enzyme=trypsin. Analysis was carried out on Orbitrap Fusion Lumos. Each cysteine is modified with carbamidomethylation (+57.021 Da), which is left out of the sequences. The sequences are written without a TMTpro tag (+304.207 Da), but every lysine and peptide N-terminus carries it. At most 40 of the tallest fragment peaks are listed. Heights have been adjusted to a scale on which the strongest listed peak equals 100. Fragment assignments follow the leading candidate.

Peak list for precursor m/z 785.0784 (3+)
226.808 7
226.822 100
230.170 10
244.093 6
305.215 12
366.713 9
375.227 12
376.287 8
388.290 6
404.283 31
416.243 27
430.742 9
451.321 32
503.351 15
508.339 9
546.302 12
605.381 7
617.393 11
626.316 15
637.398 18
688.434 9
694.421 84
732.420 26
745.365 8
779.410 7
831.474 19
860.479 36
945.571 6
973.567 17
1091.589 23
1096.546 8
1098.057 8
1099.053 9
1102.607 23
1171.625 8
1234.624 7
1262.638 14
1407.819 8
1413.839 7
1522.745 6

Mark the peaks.
y3 694.42, b5 860.48, y1 451.32, b1 404.28, y4^2 416.24, b4 732.42, y6 1091.59, b7 1102.61, y4 831.47, y2 637.40, b6 973.57, y7^2 626.32, b2 503.35, b8 1262.64, y6^2 546.30, cleaved tag 305.22, b3 617.39, a1 376.29, p-NH3^3 779.41, a6 945.57, b10 1522.75, DQ internal 244.09

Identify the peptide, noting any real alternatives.
VVNDQIECPYHGWK
Assignment confidence: high

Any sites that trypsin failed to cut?
It has none.

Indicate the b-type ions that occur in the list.
b1, b2, b3, b4, b5, b6, b7, b8 and b10.